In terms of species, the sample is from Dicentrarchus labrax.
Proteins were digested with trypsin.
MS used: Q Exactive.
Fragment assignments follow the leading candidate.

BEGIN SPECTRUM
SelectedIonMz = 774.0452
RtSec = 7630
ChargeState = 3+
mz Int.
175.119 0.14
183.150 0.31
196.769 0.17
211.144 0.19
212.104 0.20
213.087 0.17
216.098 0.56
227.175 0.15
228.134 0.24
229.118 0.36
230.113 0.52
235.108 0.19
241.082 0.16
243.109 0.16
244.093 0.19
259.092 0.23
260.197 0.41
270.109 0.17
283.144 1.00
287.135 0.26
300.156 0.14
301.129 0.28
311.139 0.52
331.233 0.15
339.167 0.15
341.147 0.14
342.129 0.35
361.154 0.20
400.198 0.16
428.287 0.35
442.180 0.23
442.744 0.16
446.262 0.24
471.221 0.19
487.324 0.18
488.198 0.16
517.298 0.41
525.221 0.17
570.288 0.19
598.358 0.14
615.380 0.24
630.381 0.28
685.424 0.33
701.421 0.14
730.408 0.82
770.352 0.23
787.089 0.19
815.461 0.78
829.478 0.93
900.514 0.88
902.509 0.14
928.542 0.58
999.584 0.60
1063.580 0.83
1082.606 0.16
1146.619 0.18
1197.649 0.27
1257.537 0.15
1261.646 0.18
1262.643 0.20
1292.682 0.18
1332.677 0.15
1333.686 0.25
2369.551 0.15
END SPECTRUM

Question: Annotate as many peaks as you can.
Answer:
y2 +LK: 260.197
y4 +NL: 487.324
y5 +Q: 615.380
y6 +D: 730.408
y7 +V: 829.478
y8 +A: 900.514
y9 +Y: 1063.580
y11 +TQ: 1292.682
b2 +YF: 311.139
b3 +M: 442.180
b6 +TQV: 770.352
b10: 1257.537
y5-NH3: 598.358
b4-H2O: 525.221
a2: 283.144
internal MTQ: 361.154
internal DQNL: 471.221
internal EETQ: 488.198

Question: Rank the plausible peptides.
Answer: YFMTQVEETQYAVDQNLLK
Confidence: confident, 99%

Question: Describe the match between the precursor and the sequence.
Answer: Since the calculated m/z is 774.0437, the error works out to +1.9 ppm.

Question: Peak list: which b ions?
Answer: b2, b3, b6 and b10.

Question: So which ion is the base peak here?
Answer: m/z 283.144 = a2; the first 2 residues (YF), charge 1+, minus CO.